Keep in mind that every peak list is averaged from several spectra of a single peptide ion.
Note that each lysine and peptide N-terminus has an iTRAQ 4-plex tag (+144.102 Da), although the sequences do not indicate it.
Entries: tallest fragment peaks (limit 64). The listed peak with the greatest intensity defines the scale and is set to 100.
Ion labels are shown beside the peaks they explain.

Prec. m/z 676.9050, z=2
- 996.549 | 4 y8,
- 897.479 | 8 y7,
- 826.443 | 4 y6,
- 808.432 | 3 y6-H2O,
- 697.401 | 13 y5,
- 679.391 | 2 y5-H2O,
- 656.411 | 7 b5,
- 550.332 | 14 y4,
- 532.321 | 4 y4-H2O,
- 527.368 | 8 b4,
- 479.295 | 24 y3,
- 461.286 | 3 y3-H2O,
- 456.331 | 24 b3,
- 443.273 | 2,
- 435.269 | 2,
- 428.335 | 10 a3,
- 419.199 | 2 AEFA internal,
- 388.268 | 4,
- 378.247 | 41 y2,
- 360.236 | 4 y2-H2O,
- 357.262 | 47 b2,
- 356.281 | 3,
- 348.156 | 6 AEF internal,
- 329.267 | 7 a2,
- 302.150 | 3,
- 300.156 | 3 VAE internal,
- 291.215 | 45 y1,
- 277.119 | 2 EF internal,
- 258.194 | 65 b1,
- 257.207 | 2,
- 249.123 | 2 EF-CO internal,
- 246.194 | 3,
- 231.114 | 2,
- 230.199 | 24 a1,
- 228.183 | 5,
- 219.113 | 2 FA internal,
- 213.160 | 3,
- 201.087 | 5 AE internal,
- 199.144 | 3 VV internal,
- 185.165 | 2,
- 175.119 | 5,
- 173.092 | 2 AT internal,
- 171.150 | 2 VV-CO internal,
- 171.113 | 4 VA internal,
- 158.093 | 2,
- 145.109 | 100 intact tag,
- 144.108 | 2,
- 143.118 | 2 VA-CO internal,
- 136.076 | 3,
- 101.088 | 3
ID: LVVAEFATSK - secure, 99%
Theoretical neutral mass: 1351.7955 Da
Intensity explained: 92%
Organism: Arabidopsis thaliana

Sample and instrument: The sample under study is from Arabidopsis thaliana. Fragmentation was carried out by HCD.